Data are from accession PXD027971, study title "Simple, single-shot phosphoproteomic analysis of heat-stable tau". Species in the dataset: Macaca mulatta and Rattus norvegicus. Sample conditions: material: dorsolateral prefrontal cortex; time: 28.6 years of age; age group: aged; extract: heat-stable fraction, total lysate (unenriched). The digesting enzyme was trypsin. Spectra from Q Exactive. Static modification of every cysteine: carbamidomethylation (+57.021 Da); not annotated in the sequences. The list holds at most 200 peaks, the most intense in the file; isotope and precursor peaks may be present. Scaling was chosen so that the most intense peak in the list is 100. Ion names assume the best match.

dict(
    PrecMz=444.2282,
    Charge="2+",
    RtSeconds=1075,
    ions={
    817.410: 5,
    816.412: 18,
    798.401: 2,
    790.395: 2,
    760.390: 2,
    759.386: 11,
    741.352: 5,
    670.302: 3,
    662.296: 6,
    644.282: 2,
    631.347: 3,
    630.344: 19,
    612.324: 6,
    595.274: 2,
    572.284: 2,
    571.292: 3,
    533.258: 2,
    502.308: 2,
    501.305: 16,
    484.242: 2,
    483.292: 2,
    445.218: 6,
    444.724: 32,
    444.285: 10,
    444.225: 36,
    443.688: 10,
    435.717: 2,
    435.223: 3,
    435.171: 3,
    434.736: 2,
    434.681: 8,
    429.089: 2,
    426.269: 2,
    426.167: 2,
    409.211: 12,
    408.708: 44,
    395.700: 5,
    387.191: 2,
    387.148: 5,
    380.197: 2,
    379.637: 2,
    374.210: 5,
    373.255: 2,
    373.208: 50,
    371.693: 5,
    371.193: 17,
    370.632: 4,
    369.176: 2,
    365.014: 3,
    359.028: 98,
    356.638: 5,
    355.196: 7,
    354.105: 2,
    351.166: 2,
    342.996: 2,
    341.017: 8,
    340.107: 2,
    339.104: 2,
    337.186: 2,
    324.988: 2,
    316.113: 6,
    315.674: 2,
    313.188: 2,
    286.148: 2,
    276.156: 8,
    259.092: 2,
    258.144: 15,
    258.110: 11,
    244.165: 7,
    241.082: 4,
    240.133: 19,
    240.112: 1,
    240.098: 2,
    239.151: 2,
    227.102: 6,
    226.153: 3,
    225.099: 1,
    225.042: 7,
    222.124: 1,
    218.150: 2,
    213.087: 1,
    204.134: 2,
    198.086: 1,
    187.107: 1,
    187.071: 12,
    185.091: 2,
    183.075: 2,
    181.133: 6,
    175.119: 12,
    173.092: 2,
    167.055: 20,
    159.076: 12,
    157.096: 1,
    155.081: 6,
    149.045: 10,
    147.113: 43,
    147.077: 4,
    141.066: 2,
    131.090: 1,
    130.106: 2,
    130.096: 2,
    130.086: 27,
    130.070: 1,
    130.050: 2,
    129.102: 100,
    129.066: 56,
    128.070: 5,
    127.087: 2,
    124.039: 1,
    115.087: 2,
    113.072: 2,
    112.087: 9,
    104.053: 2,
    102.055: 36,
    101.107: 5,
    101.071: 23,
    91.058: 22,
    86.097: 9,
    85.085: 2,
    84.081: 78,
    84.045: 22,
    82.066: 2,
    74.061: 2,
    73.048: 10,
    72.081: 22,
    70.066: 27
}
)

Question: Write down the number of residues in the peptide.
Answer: It has 8 residues.

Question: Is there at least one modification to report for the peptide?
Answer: No, there is none to report.

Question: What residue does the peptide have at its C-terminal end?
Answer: Lysine (K).

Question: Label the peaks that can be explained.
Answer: y1+ +K = 147.113; y2+ +E = 276.156; y3+ +P = 373.208; y4+ +K = 501.305; y5+ +E = 630.344; y5++ = 315.674; y6+ +E = 759.386; y6++ = 380.197; y7+ +G = 816.412; y7++ = 408.708; b2+ +AG = 129.066; b3+ +E = 258.110; b4+ +E = 387.148; y1-H2O+ = 129.102; y1-NH3+ = 130.086; y2-H2O+ = 258.144; y3-H2O+ = 355.196; y4-H2O+ = 483.292; y6-H2O++ = 371.193; y7-H2O+ = 798.401; b3-H2O+ = 240.098; b6-NH3+ = 595.274; a2+ = 101.071; p-H2O++ = 435.223; p-NH3++ = 435.717; p++ = 444.225; internal GEE = 316.113; internal EEKP = 484.242; P immonium = 70.066; E-H2O immonium = 84.045; K-NH3 immonium = 84.081; K immonium = 101.107; E immonium = 102.055; K-NH3 immonium isotope = 85.085; b2+ isotope = 130.070; y1-NH3+ isotope = 131.090; y6-H2O++ isotope = 371.693; y3+ isotope = 374.210; y7++ isotope = 409.211; p++ isotope = 444.724; y4+ isotope = 502.308; y5+ isotope = 631.347; y6+ isotope = 760.390; y7+ isotope = 817.410

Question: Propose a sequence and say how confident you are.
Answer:
1. AGEEKPEK, probability 99%

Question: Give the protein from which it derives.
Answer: PEST proteolytic signal-containing nuclear protein (PCNP, F6R4G2, Macaca mulatta), residues 6 to 13; the same sequence is also encoded elsewhere (other genes: 3).